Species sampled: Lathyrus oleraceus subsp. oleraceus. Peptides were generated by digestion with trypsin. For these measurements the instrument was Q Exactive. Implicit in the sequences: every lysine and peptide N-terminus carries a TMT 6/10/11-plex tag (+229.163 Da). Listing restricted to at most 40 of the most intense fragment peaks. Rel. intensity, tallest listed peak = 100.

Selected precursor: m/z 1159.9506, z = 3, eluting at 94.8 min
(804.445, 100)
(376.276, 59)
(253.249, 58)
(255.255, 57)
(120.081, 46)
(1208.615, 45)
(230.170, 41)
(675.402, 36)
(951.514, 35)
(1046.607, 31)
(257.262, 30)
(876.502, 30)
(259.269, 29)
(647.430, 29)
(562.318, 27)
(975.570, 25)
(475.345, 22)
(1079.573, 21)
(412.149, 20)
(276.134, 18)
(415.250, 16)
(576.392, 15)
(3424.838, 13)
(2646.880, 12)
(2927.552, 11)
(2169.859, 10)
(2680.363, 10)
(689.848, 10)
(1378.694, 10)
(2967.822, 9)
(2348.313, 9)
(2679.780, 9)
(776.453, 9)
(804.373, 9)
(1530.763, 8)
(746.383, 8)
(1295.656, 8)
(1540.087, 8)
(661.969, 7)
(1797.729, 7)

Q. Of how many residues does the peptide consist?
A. 28 residues long.

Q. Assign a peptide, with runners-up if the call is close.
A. GQFLEFQESTIGAAFFSQTLAVNDATVK, very strong

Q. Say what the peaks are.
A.
b5 804.45
y1 376.28
immonium F 120.08
b8 1208.62
whole tag 230.17
b4 675.40
b6 951.51
y8 1046.61
y6 876.50
y4 647.43
b3 562.32
y7 975.57
y2 475.35
b7 1079.57
int. QF 276.13
b2 415.25
y3 576.39
b10-H2O 1378.69
a5 776.45
b9 1295.66

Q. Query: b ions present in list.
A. b2, b3, b4, b5, b6, b7, b8 and b9.

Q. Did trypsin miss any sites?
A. No missed sites.